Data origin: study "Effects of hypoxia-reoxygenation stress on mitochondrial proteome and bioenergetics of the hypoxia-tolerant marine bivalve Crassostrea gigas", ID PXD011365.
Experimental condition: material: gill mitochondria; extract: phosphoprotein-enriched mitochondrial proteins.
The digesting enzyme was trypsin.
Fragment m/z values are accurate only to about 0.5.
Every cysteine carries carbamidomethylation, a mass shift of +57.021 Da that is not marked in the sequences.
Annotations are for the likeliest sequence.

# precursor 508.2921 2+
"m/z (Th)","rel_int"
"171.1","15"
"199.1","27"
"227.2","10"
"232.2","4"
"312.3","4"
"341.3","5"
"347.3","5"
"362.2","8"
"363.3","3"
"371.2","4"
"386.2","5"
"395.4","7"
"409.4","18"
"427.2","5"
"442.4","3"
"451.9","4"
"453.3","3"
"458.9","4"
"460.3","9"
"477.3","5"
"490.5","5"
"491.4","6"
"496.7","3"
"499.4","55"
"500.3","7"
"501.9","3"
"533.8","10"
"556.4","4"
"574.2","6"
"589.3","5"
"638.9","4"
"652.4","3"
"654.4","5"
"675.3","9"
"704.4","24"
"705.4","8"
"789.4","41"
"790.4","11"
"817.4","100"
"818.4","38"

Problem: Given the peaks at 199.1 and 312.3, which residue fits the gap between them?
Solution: Between the peaks lies a gap of 113.2, matching leucine or isoleucine (L/I), for which the residue mass is 113.1.

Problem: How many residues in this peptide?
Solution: 9 residues long.

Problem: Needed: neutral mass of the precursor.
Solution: Applying (m/z − 1.00728) × 2 yields 1014.570 Da.

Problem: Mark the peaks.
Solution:
* 817.4 = y7
* 499.4 = prec-H2O 2+
* 818.4 = y7 13C
* 199.1 = b2
* 704.4 = y6
* 409.4 = y7 2+
* 171.1 = a2
* 705.4 = y6 13C
* 362.2 = y3
* 427.2 = b4
* 654.4 = b6
* 589.3 = y5
* 312.3 = b3
* 458.9 = y8 2+

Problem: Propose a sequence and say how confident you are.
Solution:
  VVIDNLSQK (prob. 0.99)

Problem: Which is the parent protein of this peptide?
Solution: 2-hydroxyacyl-CoA lyase 2 (A0A8W8MXH2), residues 272 to 280 (shared; other genes: 2).

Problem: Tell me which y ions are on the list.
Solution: y3, y5, y6, y7 and y8.

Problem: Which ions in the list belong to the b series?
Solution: b2, b3, b4 and b6.

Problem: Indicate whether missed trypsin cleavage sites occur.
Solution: None present.